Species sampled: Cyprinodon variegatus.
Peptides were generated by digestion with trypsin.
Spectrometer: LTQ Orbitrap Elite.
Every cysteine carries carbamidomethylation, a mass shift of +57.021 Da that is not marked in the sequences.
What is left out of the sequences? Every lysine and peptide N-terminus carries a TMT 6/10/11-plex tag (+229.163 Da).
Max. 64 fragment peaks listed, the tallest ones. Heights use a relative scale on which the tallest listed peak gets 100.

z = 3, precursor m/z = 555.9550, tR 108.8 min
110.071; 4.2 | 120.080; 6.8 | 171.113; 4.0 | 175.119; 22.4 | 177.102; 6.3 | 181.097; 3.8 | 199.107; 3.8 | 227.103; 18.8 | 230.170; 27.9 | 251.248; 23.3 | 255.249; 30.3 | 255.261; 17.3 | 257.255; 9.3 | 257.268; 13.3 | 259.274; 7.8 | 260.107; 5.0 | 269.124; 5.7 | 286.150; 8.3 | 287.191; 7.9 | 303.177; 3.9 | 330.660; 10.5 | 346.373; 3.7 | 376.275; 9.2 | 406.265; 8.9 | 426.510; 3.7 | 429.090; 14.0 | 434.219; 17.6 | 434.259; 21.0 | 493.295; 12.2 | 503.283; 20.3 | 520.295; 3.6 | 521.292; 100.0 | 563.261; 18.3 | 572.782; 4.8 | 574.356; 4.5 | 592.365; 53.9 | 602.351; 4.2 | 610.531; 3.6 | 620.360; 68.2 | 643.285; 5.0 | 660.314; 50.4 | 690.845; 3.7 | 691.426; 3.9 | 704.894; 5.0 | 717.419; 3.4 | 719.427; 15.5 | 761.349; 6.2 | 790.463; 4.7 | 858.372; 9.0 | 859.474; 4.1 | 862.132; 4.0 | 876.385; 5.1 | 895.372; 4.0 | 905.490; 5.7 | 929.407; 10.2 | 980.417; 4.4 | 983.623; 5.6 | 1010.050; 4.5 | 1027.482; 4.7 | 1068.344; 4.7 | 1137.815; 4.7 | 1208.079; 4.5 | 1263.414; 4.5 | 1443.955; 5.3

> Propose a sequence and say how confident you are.
GFSVVADTPEMQR, 99%

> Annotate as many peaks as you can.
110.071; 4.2 n/a | 120.080; 6.8 immonium F | 171.113; 4.0 VA internal | 175.119; 22.4 y1 | 177.102; 6.3 n/a | 181.097; 3.8 TP-18 internal | 199.107; 3.8 TP internal | 227.103; 18.8 PE internal | 230.170; 27.9 cleaved tag | 251.248; 23.3 n/a | 255.249; 30.3 n/a | 255.261; 17.3 n/a | 257.255; 9.3 n/a | 257.268; 13.3 n/a | 259.274; 7.8 n/a | 260.107; 5.0 MQ internal | 269.124; 5.7 n/a | 286.150; 8.3 y2-17 | 287.191; 7.9 b1 | 303.177; 3.9 y2 | 330.660; 10.5 y5^2+ | 346.373; 3.7 n/a | 376.275; 9.2 n/a | 406.265; 8.9 a2 | 426.510; 3.7 n/a | 429.090; 14.0 n/a | 434.219; 17.6 y3 | 434.259; 21.0 b2 | 493.295; 12.2 a3 | 503.283; 20.3 b3-18 | 520.295; 3.6 n/a | 521.292; 100.0 b3 | 563.261; 18.3 y4 | 572.782; 4.8 n/a | 574.356; 4.5 n/a | 592.365; 53.9 a4 | 602.351; 4.2 b4-18 | 610.531; 3.6 n/a | 620.360; 68.2 b4 | 643.285; 5.0 y5-17 | 660.314; 50.4 y5 | 690.845; 3.7 n/a | 691.426; 3.9 n/a | 704.894; 5.0 n/a | 717.419; 3.4 n/a | 719.427; 15.5 b5 | 761.349; 6.2 n/a | 790.463; 4.7 b6 | 858.372; 9.0 y7-18 | 859.474; 4.1 n/a | 862.132; 4.0 n/a | 876.385; 5.1 y7 | 895.372; 4.0 n/a | 905.490; 5.7 b7 | 929.407; 10.2 y8-18 | 980.417; 4.4 n/a | 983.623; 5.6 n/a | 1010.050; 4.5 n/a | 1027.482; 4.7 n/a | 1068.344; 4.7 n/a | 1137.815; 4.7 n/a | 1208.079; 4.5 n/a | 1263.414; 4.5 n/a | 1443.955; 5.3 n/a

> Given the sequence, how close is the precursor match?
By calculation the m/z is 555.9538, which means an error of +2.2 ppm.

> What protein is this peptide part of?
LIM and SH3 domain protein 1 (A0A3Q2E3X3), residues 97 to 109; it is shared, with other genes numbering 1.

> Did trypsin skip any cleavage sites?
Missed cleavages: none.